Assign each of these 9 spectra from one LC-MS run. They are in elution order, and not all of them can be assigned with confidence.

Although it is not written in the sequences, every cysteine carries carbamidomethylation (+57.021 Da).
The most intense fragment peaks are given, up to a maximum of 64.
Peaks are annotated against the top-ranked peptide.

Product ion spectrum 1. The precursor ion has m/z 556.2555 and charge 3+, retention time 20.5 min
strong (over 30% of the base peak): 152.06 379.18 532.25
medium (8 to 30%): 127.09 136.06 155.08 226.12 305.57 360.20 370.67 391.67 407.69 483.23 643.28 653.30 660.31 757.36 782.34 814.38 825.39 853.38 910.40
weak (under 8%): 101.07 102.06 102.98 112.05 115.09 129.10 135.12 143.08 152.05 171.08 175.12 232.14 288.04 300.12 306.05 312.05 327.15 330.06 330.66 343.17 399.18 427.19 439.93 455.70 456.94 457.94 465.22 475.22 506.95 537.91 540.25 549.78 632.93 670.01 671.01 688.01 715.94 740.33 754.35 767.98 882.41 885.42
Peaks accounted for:
m/z 175.12: y1 +R
m/z 232.14: y2 +G
m/z 360.20: y3 +Q
m/z 475.22: y4 +D
m/z 532.25: y5 +G
m/z 660.31: y6 +Q
m/z 330.66: y6 2+
m/z 757.36: y7 +P
m/z 379.18: y7 2+
m/z 814.38: y8 +G
m/z 407.69: y8 2+
m/z 885.42: y9 +A
m/z 155.08: b2 +GP
m/z 483.23: b5 +RGD
m/z 653.30: b7 +P(+15.99)G
m/z 327.15: b7 2+
m/z 782.34: b8 +E
m/z 391.67: b8 2+
m/z 853.38: b9 +A
m/z 427.19: b9 2+
m/z 910.40: b10 +G
m/z 455.70: b10 2+
m/z 343.17: y3-NH3
m/z 643.28: y6-NH3
m/z 740.33: y7-NH3
m/z 370.67: y7-NH3 2+
m/z 399.18: y8-NH3 2+
m/z 465.22: b5-H2O
m/z 127.09: a2
m/z 754.35: a8
m/z 825.39: a9
m/z 882.41: a10
m/z 143.08: int(P(+15.99)G-CO)
m/z 171.08: int(P(+15.99)G)
m/z 226.12: int(PQ)
m/z 300.12: int(P(+15.99)GE)
m/z 101.07: imm Q
m/z 102.06: imm E
Candidates:
1) GPRGDP(+15.99)GEAGPQGDQGR: 75%
2) another sequence or form: 25%

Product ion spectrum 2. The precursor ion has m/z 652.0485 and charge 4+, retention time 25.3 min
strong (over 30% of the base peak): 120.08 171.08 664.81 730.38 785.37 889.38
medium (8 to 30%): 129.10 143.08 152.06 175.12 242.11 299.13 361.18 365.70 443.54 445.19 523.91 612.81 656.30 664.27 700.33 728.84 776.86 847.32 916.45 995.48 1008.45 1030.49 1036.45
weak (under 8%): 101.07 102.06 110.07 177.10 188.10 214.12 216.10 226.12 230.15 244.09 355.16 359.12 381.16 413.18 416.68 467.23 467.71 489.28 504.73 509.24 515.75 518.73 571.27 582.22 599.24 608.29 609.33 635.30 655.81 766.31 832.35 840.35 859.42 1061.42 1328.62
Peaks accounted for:
m/z 175.12: y1 +R
m/z 361.18: y3 +GE
m/z 489.28: y4 +K
m/z 730.38: y7 +P(+15.99)GA
m/z 365.70: y7 2+
m/z 859.42: y8 +E
m/z 916.45: y9 +G
m/z 1030.49: y10 +N
m/z 515.75: y10 2+
m/z 608.29: y12 2+ +GQ
m/z 1328.62: y13 +P(+15.99)
m/z 664.81: y13 2+
m/z 443.54: y13 3+
m/z 700.33: y14 2+ +A
m/z 467.23: y14 3+
m/z 728.84: y15 2+ +G
m/z 785.37: y16 2+ +P(+15.99)
m/z 523.91: y16 3+
m/z 664.27: b7
m/z 381.16: b8 2+ +P
m/z 416.68: b9 2+ +A
m/z 889.38: b10 +G
m/z 445.19: b10 2+
m/z 1036.45: b11 +F
m/z 518.73: b11 2+
m/z 571.27: y11-NH3 2+
m/z 655.81: y13-H2O 2+
m/z 656.30: y13-NH3 2+
m/z 776.86: y16-NH3 2+
m/z 1008.45: a11
m/z 143.08: int(GP(+15.99)-CO)
m/z 171.08: int(GP(+15.99))
m/z 226.12: int(GPA)
m/z 242.11: int(P(+15.99)GA)
m/z 299.13: int(P(+15.99)GQ)
m/z 355.16: int(P(+15.99)GAP(+15.99))
m/z 413.18: int(P(+15.99)GQN)
m/z 509.24: int(P(+15.99)P(+15.99)GPAG)
m/z 599.24: int(P(+15.99)GQNGE)
m/z 101.07: imm Q
m/z 102.06: imm E
m/z 110.07: imm H
m/z 120.08: imm F
Candidates:
1) GEHGP(+15.99)P(+15.99)GPAGFP(+15.99)GAP(+15.99)GQNGEP(+15.99)GAKGER: 60%
2) another sequence or form: 40%

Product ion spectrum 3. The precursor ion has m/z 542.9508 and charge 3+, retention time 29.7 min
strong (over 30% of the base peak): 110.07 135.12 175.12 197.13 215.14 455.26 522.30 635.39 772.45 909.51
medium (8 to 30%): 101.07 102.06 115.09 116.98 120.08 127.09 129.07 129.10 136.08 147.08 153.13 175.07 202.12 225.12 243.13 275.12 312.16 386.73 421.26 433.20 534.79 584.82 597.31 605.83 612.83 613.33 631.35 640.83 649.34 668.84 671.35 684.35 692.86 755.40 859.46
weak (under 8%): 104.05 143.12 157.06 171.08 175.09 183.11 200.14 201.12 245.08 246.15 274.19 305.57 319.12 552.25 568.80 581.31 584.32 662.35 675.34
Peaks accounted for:
m/z 175.12: y1 +R
m/z 274.19: y2 +V
m/z 421.26: y3 +F
m/z 522.30: y4 +T
m/z 635.39: y5 +I
m/z 772.45: y6 +H
m/z 386.73: y6 2+
m/z 909.51: y7 +H
m/z 455.26: y7 2+
m/z 605.83: y10 2+ +GSR(+0.98)
m/z 649.34: y11 2+ +S
m/z 692.86: y12 2+ +S
m/z 243.13: b2 +EL
m/z 568.80: y9-NH3 2+
m/z 597.31: y10-NH3 2+
m/z 640.83: y11-NH3 2+
m/z 684.35: y12-NH3 2+
m/z 225.12: b2-H2O
m/z 312.16: b3-H2O
m/z 102.06: a1
m/z 215.14: a2
m/z 147.08: int(SS-CO)
m/z 157.06: int(SS-H2O)
m/z 175.07: int(SS)
m/z 183.11: int(LS-H2O)
m/z 201.12: int(LS)
m/z 275.12: int(HH)
m/z 319.12: int(SSGS)
m/z 110.07: imm H
m/z 120.08: imm F
Candidates:
1) ELSSGSR(+0.98)HHITFVR: 90%
PTMs: citrullination on R7
Calculated monoisotopic mass: 1625.8274 Da
Error: +1.9 ppm
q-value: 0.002

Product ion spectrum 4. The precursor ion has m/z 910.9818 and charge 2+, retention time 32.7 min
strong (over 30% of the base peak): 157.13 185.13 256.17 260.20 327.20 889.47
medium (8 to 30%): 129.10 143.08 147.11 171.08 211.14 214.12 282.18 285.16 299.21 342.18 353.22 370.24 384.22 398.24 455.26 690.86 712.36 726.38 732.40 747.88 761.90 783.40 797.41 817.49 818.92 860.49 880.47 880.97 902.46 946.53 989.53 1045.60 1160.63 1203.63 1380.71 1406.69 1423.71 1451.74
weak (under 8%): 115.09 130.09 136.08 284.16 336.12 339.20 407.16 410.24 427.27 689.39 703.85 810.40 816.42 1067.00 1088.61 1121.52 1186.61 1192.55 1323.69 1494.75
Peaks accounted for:
m/z 147.11: y1 +K
m/z 260.20: y2 +I
m/z 732.40: y6
m/z 860.49: y7 +K
m/z 989.53: y8 +E
m/z 1088.61: y9 +V
m/z 1203.63: y10 +D
m/z 1423.71: y12 +GY
m/z 712.36: y12 2+
m/z 1494.75: y13 +A
m/z 747.88: y13 2+
m/z 783.40: y14 2+ +A
m/z 818.92: y15 2+ +A
m/z 185.13: b2 +AL
m/z 256.17: b3 +A
m/z 327.20: b4 +A
m/z 398.24: b5 +A
m/z 455.26: b6 +G
m/z 129.10: y1-H2O
m/z 130.09: y1-NH3
m/z 1186.61: y10-NH3
m/z 1406.69: y12-NH3
m/z 703.85: y12-NH3 2+
m/z 810.40: y15-NH3 2+
m/z 157.13: a2
m/z 299.21: a4
m/z 370.24: a5
m/z 427.27: a6
m/z 902.46: p-NH3 2+
m/z 115.09: int(AA-CO)
m/z 143.08: int(AA)
m/z 214.12: int(AAA)
m/z 336.12: int(GYD)
m/z 407.16: int(AGYD)
m/z 136.08: imm Y
Candidates:
1) ALAAAGYDVEKNNSR(+0.98)IK: 80%
2) ALAAAGYDVEKN(+0.98)NSRIK: 5%
3) another sequence or form: 15%
Localization is not certain.

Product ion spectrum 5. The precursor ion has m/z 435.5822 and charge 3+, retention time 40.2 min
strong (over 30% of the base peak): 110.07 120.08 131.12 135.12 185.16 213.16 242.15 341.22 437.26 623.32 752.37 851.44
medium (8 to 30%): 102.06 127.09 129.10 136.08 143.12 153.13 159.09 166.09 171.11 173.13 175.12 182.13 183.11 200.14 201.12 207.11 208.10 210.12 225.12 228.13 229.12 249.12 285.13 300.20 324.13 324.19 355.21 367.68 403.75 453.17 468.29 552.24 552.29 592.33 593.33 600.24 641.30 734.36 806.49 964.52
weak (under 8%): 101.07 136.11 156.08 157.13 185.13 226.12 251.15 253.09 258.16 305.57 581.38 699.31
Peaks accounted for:
m/z 153.13: y1 +K(+6.02)
m/z 300.20: y2 +F
m/z 437.26: y3 +H
m/z 552.29: y4 +D
m/z 623.32: y5 +A
m/z 752.37: y6 +E
m/z 851.44: y7 +V
m/z 964.52: y8 +L
m/z 242.15: b2 +IQ
m/z 341.22: b3 +V
m/z 135.12: y1-H2O
m/z 136.11: y1-NH3
m/z 734.36: y6-H2O
m/z 367.68: y6-H2O 2+
m/z 225.12: b2-NH3
m/z 324.19: b3-NH3
m/z 324.13: int(ADH)
m/z 453.17: int(EADH)
m/z 101.07: imm Q
m/z 102.06: imm E
m/z 110.07: imm H
m/z 120.08: imm F
Candidates:
1) IQVLVEADHFK(+6.02): 99%
PTMs: a heavy SILAC label on K11
Calculated monoisotopic mass: 1303.7232 Da
Error: +1.2 ppm
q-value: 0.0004

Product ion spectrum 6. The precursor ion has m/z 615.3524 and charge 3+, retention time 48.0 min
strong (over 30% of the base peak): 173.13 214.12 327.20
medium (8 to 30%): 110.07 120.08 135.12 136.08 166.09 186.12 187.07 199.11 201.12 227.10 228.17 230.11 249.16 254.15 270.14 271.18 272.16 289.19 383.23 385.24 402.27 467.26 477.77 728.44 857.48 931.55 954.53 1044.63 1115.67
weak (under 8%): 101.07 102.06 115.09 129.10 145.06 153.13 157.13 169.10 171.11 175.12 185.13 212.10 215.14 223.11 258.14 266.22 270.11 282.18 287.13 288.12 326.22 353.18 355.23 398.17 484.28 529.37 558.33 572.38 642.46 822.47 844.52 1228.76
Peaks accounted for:
m/z 153.13: y1 +K(+6.02)
m/z 266.22: y2 +L
m/z 529.37: y4 +K(+6.02)E
m/z 642.46: y5 +L
m/z 844.52: y7 +SD
m/z 931.55: y8 +S
m/z 1044.63: y9 +L
m/z 1115.67: y10 +A
m/z 558.33: y10 2+
m/z 1228.76: y11 +L
m/z 822.47: y15 2+
m/z 201.12: b2 +SL
m/z 258.14: b3 +G
m/z 135.12: y1-H2O
m/z 173.13: a2
m/z 254.15: int(ALS-H2O)
m/z 270.11: int(GET-H2O)
m/z 272.16: int(ALS)
m/z 288.12: int(GET)
m/z 385.24: int(LALS)
m/z 101.07: imm Q
m/z 102.06: imm E
Candidates:
1) SLGETQLALSSDLK(+6.02)ELK(+6.02): 99%
PTMs: a heavy SILAC label on K14 and a heavy SILAC label on K17
Calculated monoisotopic mass: 1843.0341 Da
Error: +0.7 ppm
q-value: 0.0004

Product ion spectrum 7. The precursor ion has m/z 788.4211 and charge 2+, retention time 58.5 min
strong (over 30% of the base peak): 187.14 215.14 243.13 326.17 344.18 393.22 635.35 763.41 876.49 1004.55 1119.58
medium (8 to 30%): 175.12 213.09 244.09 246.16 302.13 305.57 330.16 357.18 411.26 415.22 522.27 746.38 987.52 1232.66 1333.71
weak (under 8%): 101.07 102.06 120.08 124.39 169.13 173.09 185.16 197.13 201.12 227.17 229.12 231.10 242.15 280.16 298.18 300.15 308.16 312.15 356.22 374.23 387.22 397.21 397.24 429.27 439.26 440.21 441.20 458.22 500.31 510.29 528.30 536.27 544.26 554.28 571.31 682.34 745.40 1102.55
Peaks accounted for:
m/z 175.12: y1 +R
m/z 246.16: y2 +A
m/z 393.22: y3 +F
m/z 522.27: y4 +E
m/z 635.35: y5 +L
m/z 763.41: y6 +Q
m/z 876.49: y7 +L
m/z 1004.55: y8 +Q
m/z 1119.58: y9 +D
m/z 1232.66: y10 +I
m/z 1333.71: y11 +T
m/z 243.13: b2 +LE
m/z 344.18: b3 +T
m/z 745.40: y6-H2O
m/z 746.38: y6-NH3
m/z 987.52: y8-NH3
m/z 1102.55: y9-NH3
m/z 326.17: b3-H2O
m/z 439.26: b4-H2O
m/z 554.28: b5-H2O
m/z 682.34: b6-H2O
m/z 215.14: a2
m/z 201.12: int(ID-CO)
m/z 213.09: int(ET-H2O)
m/z 229.12: int(ID)
m/z 231.10: int(ET)
m/z 242.15: int(QL)
m/z 244.09: int(DQ)
m/z 312.15: int(TID-H2O)
m/z 330.16: int(TID)
m/z 357.18: int(IDQ)
m/z 458.22: int(TIDQ)
m/z 101.07: imm Q
m/z 102.06: imm E
m/z 120.08: imm F
Candidates:
1) LETIDQLQLEFAR: 99%
PTMs: none
Calculated monoisotopic mass: 1574.8304 Da
Error: -1.8 ppm
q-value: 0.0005

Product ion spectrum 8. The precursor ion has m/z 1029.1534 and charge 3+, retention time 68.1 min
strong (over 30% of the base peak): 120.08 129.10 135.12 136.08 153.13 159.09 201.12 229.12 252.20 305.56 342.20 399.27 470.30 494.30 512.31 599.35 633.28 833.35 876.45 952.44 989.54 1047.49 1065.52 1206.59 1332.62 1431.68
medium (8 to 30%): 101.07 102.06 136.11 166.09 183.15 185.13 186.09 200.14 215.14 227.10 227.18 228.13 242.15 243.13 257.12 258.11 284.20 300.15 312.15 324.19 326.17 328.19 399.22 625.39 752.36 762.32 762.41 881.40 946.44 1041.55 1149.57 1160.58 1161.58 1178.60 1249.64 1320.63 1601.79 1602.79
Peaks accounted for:
m/z 153.13: y1 +K(+6.02)
m/z 252.20: y2 +V
m/z 399.27: y3 +F
m/z 200.14: y3 2+
m/z 470.30: y4 +A
m/z 599.35: y5 +E
m/z 762.41: y6 +Y
m/z 876.45: y7 +N
m/z 989.54: y8 +I
m/z 1149.57: y9 +C
m/z 1206.59: y10 +G
m/z 1320.63: y11 +N
m/z 752.36: b6
m/z 881.40: b7 +E
m/z 952.44: b8 +A
m/z 1065.52: b9 +L
m/z 1178.60: b10 +L
m/z 1249.64: b11 +A
m/z 135.12: y1-H2O
m/z 136.11: y1-NH3
m/z 1161.58: b10-NH3
m/z 242.15: int(LAG)
m/z 257.12: int(AGQ)
m/z 300.15: int(VEA)
m/z 101.07: imm Q
m/z 102.06: imm E
m/z 120.08: imm F
m/z 136.08: imm Y
Candidates:
1) MK(+6.02)EEEVEALLAGQEDSNGCINYEAFVK(+6.02): 99%
PTMs: a heavy SILAC label on K2 and a heavy SILAC label on K27
Calculated monoisotopic mass: 3084.4459 Da
Error: -2.4 ppm
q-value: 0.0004

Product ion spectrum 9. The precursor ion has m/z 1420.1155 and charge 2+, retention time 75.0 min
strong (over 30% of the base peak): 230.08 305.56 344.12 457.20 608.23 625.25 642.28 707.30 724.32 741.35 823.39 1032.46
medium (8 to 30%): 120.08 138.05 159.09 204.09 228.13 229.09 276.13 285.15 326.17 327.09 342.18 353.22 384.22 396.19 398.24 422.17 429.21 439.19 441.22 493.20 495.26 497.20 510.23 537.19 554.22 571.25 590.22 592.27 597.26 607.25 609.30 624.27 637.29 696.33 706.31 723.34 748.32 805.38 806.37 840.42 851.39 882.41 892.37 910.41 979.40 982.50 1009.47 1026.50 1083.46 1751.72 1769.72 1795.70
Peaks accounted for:
m/z 441.22: y3 +HQ(+0.98)R
m/z 748.32: y5 +FC
m/z 892.37: y7 +GS
m/z 979.40: y8 +S
m/z 230.08: b2 +DN
m/z 344.12: b3 +N
m/z 457.20: b4 +L
m/z 571.25: b6 +GG
m/z 642.28: b7 +A
m/z 741.35: b8 +V
m/z 840.42: b9 +V
m/z 1026.50: b10 +W
m/z 1795.70: y15-NH3
m/z 327.09: b3-NH3
m/z 439.19: b4-H2O
m/z 497.20: b5-NH3
m/z 554.22: b6-NH3
m/z 624.27: b7-H2O
m/z 625.25: b7-NH3
m/z 723.34: b8-H2O
m/z 724.32: b8-NH3
m/z 823.39: b9-NH3
m/z 1009.47: b10-NH3
m/z 429.21: a4
m/z 228.13: int(NL)
m/z 229.09: int(NN)
m/z 285.15: int(NLG)
m/z 326.17: int(PLD)
m/z 342.18: int(NNL)
m/z 120.08: imm F
m/z 159.09: imm W
Candidates:
1) DNNLGGAVVWPLDMDDFSGSFCHQ(+0.98)R with an M+1 precursor: 90%
PTMs: deamidation on Q24
Calculated monoisotopic mass: 2837.2174 Da

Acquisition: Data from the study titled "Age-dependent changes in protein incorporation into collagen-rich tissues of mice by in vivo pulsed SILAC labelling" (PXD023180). Derived from Mus musculus. Recorded for this sample: treatment: pulsed SILAC heavy lysine diet. Proteins were proteolysed with trypsin. Fragmentation by HCD.